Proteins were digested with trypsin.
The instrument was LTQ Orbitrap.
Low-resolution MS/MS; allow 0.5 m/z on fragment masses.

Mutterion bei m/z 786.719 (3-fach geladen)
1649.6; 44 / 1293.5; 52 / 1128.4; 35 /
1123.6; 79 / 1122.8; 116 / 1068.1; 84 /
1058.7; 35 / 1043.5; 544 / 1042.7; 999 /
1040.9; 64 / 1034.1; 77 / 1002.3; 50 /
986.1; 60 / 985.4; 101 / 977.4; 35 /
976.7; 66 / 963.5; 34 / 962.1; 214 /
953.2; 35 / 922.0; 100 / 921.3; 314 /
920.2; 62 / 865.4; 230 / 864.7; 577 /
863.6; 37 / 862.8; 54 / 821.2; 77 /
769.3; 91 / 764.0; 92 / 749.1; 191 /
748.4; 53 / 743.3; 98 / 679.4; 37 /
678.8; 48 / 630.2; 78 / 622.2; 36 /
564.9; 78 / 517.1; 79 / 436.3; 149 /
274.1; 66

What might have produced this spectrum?
#1 IC[Carbamidomethyl]DQISDAVLDAHLQQDPDAK[Label:13C(6)] 0.99

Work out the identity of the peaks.
436.3 y4; 564.9 y10²⁺; 622.2 y11²⁺ +D; 678.8 y12²⁺ +L; 764.0 y14²⁺ +AV; 864.7 y16²⁺ +SD; 921.3 y17²⁺ +I; 1042.7 y19²⁺ +DQ; 1122.8 y20²⁺ +C[Carbamidomethyl]; 749.1 y20³⁺; 274.1 b2 +IC[Carbamidomethyl]; 517.1 b4 +DQ; 630.2 b5 +I; 1002.3 b9; 962.1 b17²⁺; 1068.1 b19²⁺ +PD; 1034.1 y19-H2O²⁺; 743.3 y20-H2O³⁺ or y20-NH3³⁺; 985.4 b9-NH3 or y18²⁺

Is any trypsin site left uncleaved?
The peptide contains none.